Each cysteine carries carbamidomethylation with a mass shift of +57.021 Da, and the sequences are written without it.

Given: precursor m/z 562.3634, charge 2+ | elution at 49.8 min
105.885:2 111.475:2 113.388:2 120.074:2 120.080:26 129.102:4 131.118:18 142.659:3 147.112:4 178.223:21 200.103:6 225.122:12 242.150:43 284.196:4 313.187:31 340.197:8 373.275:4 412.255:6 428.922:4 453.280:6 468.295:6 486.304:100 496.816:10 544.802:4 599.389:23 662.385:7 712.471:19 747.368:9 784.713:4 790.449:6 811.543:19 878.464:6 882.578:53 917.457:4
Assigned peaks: [(147.11, "y1 +K"), (486.30, "y3 +PK[GG]"), (599.39, "y4 +L"), (712.47, "y5 +L"), (811.54, "y6 +V"), (882.58, "y7 +A"), (242.15, "b2 +IQ"), (313.19, "b3 +A"), (412.26, "b4 +V"), (129.10, "y1-H2O"), (468.30, "y3-H2O"), (225.12, "b2-NH3"), (200.10, "int QA"), (284.20, "int AVL"), (340.20, "int PK[GG]"), (453.28, "int LPK[GG]")]
Match: IQAVLLPK[GG]K [firm]
PTMs: a diglycine remnant of ubiquitin on K8 | Molecular formula: C52H94N14O13 | Calculated mass: 1122.7125 Da | Share of listed intensity explained: 72% | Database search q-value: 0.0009 | Neutral mass: 1122.712 Da | Cleavage: one end was not made by the enzyme | Order taken from the database: I1-Q2, P7-K8

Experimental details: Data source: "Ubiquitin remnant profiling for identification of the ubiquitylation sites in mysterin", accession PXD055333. Origin (species): Homo sapiens. Recorded for this sample: strain: HEK293T; material: cells; genotype: mysterin ATPase mutant (K2426A/K2775A) overexpression; extract: K-ε-GG ubiquitin remnant peptide enrichment. The sample was digested using trypsin. The mass spectrometer used was Orbitrap Fusion Lumos, with HCD as the fragmentation method.